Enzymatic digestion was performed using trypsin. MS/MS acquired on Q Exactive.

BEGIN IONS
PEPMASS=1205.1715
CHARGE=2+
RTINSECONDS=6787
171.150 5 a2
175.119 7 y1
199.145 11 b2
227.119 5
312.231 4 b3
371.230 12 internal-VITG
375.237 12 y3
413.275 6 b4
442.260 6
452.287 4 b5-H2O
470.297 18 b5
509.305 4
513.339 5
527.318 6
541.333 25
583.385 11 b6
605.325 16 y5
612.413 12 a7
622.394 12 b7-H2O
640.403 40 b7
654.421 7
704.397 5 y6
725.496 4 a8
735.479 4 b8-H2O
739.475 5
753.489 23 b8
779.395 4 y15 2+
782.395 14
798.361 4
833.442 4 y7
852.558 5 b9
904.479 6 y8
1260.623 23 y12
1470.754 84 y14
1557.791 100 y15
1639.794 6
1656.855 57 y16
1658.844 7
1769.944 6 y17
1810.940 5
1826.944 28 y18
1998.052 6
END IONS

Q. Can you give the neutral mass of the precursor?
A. The calculation (m/z − 1.00728) × 2 returns 2408.328 Da.

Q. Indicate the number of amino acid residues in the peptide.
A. A total of 24 residues.

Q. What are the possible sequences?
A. VVITGLGIVSPIGNNAAEVTESLR, probability 0.99